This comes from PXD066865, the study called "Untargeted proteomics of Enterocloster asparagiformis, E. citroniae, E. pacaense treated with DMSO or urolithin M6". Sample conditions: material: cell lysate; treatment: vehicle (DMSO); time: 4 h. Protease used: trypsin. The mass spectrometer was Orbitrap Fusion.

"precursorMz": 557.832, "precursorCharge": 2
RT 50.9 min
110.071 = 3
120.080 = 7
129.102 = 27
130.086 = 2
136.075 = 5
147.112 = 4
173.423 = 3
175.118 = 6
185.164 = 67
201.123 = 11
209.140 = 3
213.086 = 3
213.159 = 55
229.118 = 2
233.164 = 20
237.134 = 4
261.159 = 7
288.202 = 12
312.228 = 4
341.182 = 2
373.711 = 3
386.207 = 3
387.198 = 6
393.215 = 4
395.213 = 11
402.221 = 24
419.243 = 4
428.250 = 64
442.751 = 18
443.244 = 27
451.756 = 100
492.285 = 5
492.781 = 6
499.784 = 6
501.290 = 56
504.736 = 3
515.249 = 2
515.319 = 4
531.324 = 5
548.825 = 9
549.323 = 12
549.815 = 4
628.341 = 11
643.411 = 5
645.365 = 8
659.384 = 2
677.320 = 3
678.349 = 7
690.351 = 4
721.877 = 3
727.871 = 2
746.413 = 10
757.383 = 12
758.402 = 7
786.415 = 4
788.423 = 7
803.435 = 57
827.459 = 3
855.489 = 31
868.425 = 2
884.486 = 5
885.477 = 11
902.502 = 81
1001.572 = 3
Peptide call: LVVGTNKDRI
Match probability: 0.99
Modifications: none
Elemental formula: C48H87N15O15
Calculated mass: 1113.6506 Da
Intensity explained: 66%
Protein's organism: Enterocloster hominis
Precursor neutral mass: 1113.649 Da
Order not fixed by the main ion series: K7-D8
Annotation:
| m/z | ion |
|---|---|
| 185.164 | a2 |
| 213.159 | b2 |
| 288.202 | y2 |
| 312.228 | b3 |
| 373.711 | y6²⁺ |
| 393.215 | y7-H2O²⁺ |
| 402.221 | y7²⁺ |
| 442.751 | y8-H2O²⁺ |
| 443.244 | y8-NH3²⁺ |
| 451.756 | y8²⁺ |
| 492.285 | b9²⁺ |
| 492.781 | y9-NH3²⁺ |
| 501.290 | y9²⁺ |
| 531.324 | y4 |
| 548.825 | precursor-H2O²⁺ |
| 549.323 | precursor-NH3²⁺ |
| 628.341 | y5-NH3 |
| 645.365 | y5 |
| 746.413 | y6 |
| 786.415 | y7-NH3 |
| 803.435 | y7 |
| 827.459 | b8 |
| 884.486 | y8-H2O |
| 885.477 | y8-NH3 |
| 902.502 | y8 |
| 1001.572 | y9 |